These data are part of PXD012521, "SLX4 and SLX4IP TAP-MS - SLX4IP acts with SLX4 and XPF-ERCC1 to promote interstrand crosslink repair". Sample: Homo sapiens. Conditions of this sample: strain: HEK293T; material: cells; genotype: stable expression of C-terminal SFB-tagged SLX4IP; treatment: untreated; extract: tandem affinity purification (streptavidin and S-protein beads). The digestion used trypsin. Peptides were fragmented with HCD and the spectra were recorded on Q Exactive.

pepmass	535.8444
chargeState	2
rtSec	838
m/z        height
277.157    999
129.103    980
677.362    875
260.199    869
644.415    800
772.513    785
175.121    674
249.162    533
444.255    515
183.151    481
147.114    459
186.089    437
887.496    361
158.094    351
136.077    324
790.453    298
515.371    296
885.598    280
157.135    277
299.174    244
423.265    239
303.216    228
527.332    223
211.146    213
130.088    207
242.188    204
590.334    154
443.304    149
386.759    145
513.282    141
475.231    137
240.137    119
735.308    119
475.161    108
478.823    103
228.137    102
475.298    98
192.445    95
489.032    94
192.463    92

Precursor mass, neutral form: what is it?
Using (m/z − 1.00728) × 2, the mass is 1069.674 Da.

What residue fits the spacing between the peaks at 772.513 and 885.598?
Observed difference: 113.085. Matching residue: leucine or isoleucine (L/I). Residue mass: 113.084.

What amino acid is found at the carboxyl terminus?
It is arginine (R).

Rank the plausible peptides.
1. NALKEIVKR: very high

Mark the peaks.
- 175.12: y1
- 303.22: y2
- 515.37: y4
- 644.42: y5
- 772.51: y6
- 386.76: y6++
- 885.60: y7
- 443.30: y7++
- 478.82: y8++
- 186.09: b2
- 299.17: b3
- 158.09: a2
- 527.33: precursor-NH3++

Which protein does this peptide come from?
Protein SLX4IP (SLX4IP, Q5VYV7), residues 164 to 172.

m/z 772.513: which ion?
The peak at m/z 772.513 belongs to y6, i.e. the last 6 residues (KEIVKR), charge 1+.

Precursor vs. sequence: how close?
Theoretical m/z = 535.8377, thus error = +12.6 ppm.

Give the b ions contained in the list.
b2 and b3.